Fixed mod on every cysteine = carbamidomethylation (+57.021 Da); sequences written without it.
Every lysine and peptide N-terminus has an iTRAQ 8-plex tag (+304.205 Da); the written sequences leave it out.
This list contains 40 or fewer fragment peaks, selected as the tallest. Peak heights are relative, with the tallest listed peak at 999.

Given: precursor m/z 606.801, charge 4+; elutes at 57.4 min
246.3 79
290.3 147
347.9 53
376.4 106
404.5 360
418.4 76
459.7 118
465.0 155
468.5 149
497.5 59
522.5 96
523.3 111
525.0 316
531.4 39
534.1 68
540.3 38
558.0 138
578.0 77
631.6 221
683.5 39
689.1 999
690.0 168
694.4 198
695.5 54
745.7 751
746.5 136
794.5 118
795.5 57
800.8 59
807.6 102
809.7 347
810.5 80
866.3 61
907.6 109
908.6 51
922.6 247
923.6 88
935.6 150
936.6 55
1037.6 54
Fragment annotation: {"246.3": "y2 +AR", "465.0": "y8^2", "522.5": "y9^2 +D", "558.0": "y10^2 +A", "631.6": "y11^2 +F", "689.1": "y12^2 +D", "459.7": "y12^3", "745.7": "y13^2 +I", "497.5": "y13^3", "809.7": "y14^2 +Q", "540.3": "y14^3", "866.3": "y15^2 +L", "578.0": "y15^3", "376.4": "b1 +A", "523.3": "b2 +M[Oxidation]", "694.4": "b4 +GN", "807.6": "b5 +L", "404.5": "b5^2", "935.6": "b6 +Q", "468.5": "b6^2", "525.0": "b7^2 +I", "907.6": "a6", "695.5": "b4 isotope", "936.6": "b6 isotope"}
Sequences that fit:
- AM[Oxidation]GNLQIDFADPQRADDAR, probability 99%
Modifications: oxidation on M2
Calculated mass: 2423.1806 Da
Protein match: Guanine nucleotide-binding protein G(i) subunit alpha-2 (Gnai2, P04897)
Protein positions: 87-105
Stretches of unproven order: G3-N4, P12-D17, A18-R19

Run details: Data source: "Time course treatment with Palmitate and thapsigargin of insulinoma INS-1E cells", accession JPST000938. Source species: Rattus rattus. Cleavage enzyme: trypsin. Setup: LTQ Orbitrap Velos, CID. Low-resolution MS/MS; allow 0.5 m/z on fragment masses.